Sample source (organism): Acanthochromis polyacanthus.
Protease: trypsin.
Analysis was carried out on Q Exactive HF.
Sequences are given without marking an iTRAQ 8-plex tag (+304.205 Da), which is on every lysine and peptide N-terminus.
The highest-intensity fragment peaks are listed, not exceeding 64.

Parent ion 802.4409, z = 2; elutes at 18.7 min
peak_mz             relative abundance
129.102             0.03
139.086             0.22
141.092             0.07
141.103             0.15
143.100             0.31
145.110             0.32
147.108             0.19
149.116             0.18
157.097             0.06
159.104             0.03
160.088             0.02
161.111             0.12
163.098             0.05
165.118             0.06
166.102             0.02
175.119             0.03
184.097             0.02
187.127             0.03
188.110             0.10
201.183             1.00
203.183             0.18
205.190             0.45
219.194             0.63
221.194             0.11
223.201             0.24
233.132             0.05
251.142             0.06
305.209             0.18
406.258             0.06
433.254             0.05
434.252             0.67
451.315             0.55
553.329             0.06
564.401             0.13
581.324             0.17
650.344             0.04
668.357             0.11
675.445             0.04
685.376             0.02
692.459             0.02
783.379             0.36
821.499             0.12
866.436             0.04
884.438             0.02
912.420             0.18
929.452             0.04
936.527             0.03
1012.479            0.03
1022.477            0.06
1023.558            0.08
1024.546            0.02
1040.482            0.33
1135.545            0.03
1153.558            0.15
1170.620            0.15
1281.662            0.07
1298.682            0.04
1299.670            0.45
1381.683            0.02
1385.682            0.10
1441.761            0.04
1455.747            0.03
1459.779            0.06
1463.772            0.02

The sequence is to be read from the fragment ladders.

Precursor m/z 802.4409 at 2+ works out to 1602.867 Da neutral mass.

y series (read from the C-terminus; start 19.018, water plus a proton):
y1 451.315: +432.297 = K(+304.21)
y2 564.401: +113.086 = L/I
y3 692.459: +128.058 = Q
y4 821.499: +129.040 = E
y5 936.527: +115.028 = D
y6 1023.558: +87.031 = S
y7 1170.620: +147.062 = F
From: last y ion; to: whole peptide (MH+); difference: 433.25 = E with the terminal +304.21

b series | from N-terminus | start H+ (1.007):
b1 434.252: +433.245 = E with the terminal +304.21
b2 581.324: +147.072 = F
b3 668.357: +87.033 = S
b4 783.379: +115.022 = D
b5 912.420: +129.041 = E
b6 1040.482: +128.062 = Q
b7 1153.558: +113.076 = L/I
End of the b ladder to MH+ - H2O: 432.31 = K(+304.21)

Record: peptide EFSDEQIK, matched; mass 1602.871 Da, calculated. Caveat: nothing in these steps tells L from I.

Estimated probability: 0.99
Assignments: 451.315 is y1; 564.401 is y2; 692.459 is y3; 821.499 is y4; 936.527 is y5; 1023.558 is y6; 1170.620 is y7; 434.252 is b1; 581.324 is b2; 668.357 is b3; 783.379 is b4; 912.420 is b5; 1040.482 is b6; 1153.558 is b7; 650.344 is b3-H2O; 1022.477 is b6-H2O; 1135.545 is b7-H2O; 406.258 is a1; 553.329 is a2; 1012.479 is a6; 305.209 is tag ion